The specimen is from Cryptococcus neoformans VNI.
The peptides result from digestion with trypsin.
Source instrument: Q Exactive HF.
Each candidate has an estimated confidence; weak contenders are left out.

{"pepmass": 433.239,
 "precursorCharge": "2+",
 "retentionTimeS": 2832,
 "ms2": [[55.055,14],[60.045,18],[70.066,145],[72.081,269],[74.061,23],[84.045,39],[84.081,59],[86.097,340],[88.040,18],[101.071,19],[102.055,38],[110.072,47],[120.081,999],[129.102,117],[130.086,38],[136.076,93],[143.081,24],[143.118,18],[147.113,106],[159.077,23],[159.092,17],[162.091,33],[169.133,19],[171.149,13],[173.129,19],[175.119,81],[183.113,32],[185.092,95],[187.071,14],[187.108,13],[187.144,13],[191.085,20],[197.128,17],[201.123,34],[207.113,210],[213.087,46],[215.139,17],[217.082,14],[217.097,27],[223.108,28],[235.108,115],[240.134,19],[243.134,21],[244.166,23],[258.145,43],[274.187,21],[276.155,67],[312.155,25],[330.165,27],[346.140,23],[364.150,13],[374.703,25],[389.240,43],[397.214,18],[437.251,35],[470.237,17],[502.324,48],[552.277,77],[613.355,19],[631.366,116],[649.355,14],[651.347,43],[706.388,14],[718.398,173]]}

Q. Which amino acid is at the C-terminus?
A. That is lysine (K).

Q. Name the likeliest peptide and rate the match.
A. FSELIEK - 99%

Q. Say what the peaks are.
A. S immonium = 60.045, E-H2O immonium = 84.045, K-NH3 immonium = 84.081, L/I immonium = 86.097, E immonium = 102.055, F immonium = 120.081, y1-H2O+ = 129.102, y1-NH3+ = 130.086, y1+ = 147.113, a2+ = 207.113, internal EL-CO = 215.139, internal SE = 217.082, b2-H2O+ = 217.097, b2+ = 235.108, internal EL = 243.134, y2-H2O+ = 258.145, y2+ = 276.155, internal SEL-H2O = 312.155, internal SEL = 330.165, b3-H2O+ = 346.140, b3+ = 364.150, y3+ = 389.240, y4+ = 502.324, y5-H2O+ = 613.355, y5+ = 631.366, y6+ = 718.398

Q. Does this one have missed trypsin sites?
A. Zero missed sites.